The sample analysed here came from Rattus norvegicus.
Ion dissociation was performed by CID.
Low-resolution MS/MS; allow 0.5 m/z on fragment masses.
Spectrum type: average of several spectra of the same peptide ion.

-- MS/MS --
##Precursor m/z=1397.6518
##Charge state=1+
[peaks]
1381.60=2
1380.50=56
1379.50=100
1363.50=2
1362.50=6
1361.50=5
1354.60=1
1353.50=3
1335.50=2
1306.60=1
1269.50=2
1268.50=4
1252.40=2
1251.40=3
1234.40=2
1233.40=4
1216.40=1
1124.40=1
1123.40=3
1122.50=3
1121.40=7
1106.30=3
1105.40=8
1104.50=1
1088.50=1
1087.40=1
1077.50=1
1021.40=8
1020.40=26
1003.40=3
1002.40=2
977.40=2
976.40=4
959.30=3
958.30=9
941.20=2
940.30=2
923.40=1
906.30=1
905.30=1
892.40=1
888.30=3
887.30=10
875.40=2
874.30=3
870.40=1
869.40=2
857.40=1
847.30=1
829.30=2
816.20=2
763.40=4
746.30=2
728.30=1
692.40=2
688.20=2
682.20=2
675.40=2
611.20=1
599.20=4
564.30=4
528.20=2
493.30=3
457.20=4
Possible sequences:
1. EFTPC(cam)AQAAFQK, confident, 99%
PTMs: carbamidomethylation on C5; Formula: C62H92N16O19S; Calculated monoisotopic mass: 1396.6445 Da; Matched intensity: 48%
Peaks accounted for:
  1379.50 precursor-H2O
  1020.40 y9
  887.30 b8-H2O
  958.30 b9-H2O
  1021.40 y9 M+1
  1105.40 b10-H2O
  1106.30 b10-H2O M+1
  888.30 b8-H2O M+1
  959.30 b9-H2O M+1